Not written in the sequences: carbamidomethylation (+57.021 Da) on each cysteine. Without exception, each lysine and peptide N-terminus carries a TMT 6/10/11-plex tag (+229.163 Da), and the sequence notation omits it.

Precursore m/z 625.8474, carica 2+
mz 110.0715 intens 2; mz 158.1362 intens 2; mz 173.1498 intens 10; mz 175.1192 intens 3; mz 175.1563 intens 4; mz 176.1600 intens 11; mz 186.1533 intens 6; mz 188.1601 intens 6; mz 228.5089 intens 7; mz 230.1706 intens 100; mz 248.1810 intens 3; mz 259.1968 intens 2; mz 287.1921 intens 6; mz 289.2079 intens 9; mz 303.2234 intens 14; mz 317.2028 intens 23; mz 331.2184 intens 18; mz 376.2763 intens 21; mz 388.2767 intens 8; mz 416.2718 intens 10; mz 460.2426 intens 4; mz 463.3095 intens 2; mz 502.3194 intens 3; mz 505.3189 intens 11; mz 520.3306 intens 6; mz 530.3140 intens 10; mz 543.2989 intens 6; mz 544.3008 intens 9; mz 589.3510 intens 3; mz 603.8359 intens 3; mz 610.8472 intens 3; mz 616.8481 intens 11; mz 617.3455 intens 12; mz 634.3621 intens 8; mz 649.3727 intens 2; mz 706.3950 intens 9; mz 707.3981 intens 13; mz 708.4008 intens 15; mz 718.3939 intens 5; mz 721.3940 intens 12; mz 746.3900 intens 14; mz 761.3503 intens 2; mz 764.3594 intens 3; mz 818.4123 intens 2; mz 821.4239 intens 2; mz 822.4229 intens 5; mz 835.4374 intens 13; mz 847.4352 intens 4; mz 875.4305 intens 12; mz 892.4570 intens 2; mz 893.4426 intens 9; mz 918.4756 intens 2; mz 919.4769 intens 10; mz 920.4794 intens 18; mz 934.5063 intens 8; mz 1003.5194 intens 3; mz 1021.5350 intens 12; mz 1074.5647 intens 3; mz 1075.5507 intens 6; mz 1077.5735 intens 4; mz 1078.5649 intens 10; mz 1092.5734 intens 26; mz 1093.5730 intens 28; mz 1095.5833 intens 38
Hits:
- SVNSEEK 0.90
Modified residues: only the fixed ones; Formula: C47[13C]8H93N11[15N]2O19; Explained intensity: 46%; Cleavages seen: 6 of 6
Peak identities: 230.1706 intact tag; 317.2028 b1; 376.2763 y1; 746.3900 b5; 835.4374 y5; 875.4305 b6; 617.3455 b4; 721.3940 y4; 505.3189 y2; 616.8481 parent-H2O++; 530.3140 b3; 416.2718 b2; 289.2079 a1; 934.5063 y6; 634.3621 y3; 388.2767 a2; 718.3939 a5; 847.4352 a6; 589.3510 a4; 502.3194 a3; 818.4123 y5-NH3

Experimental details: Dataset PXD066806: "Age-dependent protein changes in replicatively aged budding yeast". The biological source of the sample is Saccharomyces cerevisiae. Peptides were produced with trypsin as the protease. The data come from Q Exactive.